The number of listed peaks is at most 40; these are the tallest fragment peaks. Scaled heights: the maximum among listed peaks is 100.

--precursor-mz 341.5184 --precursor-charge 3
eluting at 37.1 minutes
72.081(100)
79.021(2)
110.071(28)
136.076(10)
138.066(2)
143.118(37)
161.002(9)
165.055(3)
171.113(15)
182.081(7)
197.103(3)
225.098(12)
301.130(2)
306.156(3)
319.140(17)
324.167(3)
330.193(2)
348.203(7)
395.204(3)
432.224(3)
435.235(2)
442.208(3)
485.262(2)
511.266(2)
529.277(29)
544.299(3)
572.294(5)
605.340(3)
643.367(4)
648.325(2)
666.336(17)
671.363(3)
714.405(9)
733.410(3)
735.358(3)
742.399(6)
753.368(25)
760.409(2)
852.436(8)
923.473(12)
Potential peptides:
1) VAVSHPLHY	very strong
Molecular formula: C48H71N13O12
Theoretical neutral mass: 1021.5345 Da
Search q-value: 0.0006
Neutral mass: 1021.533 Da
Order taken from the database: none
Ion assignments:
mz,ion
72.081,imm V
110.071,imm H
136.076,imm Y
143.118,a2
171.113,b2
182.081,y1
197.103,internal-SH-28
225.098,internal-SH
301.130,y2-18
306.156,internal-VSH-18
319.140,y2
324.167,internal-VSH
348.203,internal-HPL
395.204,internal-AVSH
432.224,y3
435.235,internal-SHPL
485.262,internal-HPLH
511.266,y4-18
529.277,y4
666.336,y5
735.358,y6-18
753.368,y6
852.436,y7
923.473,y8

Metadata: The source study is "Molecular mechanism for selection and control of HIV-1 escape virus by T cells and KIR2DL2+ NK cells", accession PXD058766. The study covers Homo sapiens and Human immunodeficiency virus 1. Data were acquired on peptides that had not been treated with a protease. Spectra were acquired on Q Exactive HF.